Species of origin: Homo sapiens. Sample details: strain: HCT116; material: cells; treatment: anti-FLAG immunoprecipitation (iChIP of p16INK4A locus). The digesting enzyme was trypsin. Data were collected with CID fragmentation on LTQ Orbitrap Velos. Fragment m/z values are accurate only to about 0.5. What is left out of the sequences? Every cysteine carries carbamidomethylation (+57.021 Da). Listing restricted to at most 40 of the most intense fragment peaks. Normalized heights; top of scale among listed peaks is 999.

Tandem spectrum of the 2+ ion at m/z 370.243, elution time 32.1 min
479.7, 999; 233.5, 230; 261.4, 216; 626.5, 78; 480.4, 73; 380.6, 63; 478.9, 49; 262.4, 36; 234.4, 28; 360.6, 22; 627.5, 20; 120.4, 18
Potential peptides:
* IFVGGIK[Label:13C(6)] 35%
* LFVGGIK[Label:13C(6)] 35%
* LFVGGLK[Label:13C(6)] 25%
Mass alone cannot separate the I and L versions.
Precursor neutral mass: 738.471 Da
Peaks accounted for (first sequence):
120.4,immonium F
233.5,a2
261.4,b2
360.6,b3
380.6,y4
479.7,y5
626.5,y6
627.5,y6 13C